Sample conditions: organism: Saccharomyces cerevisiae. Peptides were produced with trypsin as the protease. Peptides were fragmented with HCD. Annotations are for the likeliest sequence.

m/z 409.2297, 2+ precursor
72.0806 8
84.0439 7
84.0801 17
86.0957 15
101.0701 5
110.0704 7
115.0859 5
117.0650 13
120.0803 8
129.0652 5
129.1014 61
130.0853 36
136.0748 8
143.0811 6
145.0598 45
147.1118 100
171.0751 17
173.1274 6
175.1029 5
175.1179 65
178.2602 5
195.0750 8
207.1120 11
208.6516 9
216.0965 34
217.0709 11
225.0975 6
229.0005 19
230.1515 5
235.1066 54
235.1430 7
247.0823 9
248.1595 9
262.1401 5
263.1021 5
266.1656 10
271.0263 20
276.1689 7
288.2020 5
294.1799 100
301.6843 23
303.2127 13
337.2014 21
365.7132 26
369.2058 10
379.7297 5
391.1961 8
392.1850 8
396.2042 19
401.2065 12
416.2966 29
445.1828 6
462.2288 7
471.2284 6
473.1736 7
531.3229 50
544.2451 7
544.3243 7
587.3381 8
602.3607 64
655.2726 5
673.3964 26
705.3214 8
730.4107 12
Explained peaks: 175.1179 is y1 +R | 303.2127 is y2 +K | 416.2966 is y3 +I | 531.3229 is y4 +D | 266.1656 is y4^2 | 602.3607 is y5 +A | 301.6843 is y5^2 | 673.3964 is y6 +A | 337.2014 is y6^2 | 730.4107 is y7 +G | 365.7132 is y7^2 | 145.0598 is b2 +SG | 216.0965 is b3 +A | 117.0650 is a2 | 84.0801 is immonium K-17 | 86.0957 is immonium L/I
Sequence: SGAADIKR (prob. 0.99)
PTMs: none
Calculated mass: 816.4454 Da
Intensity explained: 40%
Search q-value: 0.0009
Measured neutral mass: 816.445 Da
Residues the ladder does not order: none